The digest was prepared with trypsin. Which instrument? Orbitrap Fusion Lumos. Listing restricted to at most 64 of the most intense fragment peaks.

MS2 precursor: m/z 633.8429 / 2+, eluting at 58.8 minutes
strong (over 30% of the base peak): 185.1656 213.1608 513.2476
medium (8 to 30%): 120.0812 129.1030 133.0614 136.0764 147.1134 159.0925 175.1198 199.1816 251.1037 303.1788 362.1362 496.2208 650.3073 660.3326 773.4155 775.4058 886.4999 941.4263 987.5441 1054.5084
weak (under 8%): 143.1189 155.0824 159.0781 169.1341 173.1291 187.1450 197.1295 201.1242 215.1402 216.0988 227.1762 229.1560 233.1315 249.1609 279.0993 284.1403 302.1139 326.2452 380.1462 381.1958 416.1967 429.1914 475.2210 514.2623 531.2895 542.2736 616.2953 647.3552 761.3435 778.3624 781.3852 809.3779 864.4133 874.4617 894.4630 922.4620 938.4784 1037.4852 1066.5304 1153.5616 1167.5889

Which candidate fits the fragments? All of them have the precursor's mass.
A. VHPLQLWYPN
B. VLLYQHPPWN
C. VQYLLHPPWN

Candidate B.

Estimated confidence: 0.99
Fragment matches: 133.06 y1, 136.08 Y immonium, 159.09 W immonium, 185.17 a2, 199.18 LL-28 internal, 213.16 b2, 227.18 LL internal, 284.14 PW internal, 302.11 y2-17, 326.25 b3, 381.20 PPW internal, 416.20 y3, 429.19 YQH internal, 496.22 y4-17, 513.25 y4, 542.27 LYQH internal, 650.31 y5, 761.34 y6-17, 778.36 y6, 941.43 y7, 1037.49 y8-17, 1054.51 y8, 1167.59 y9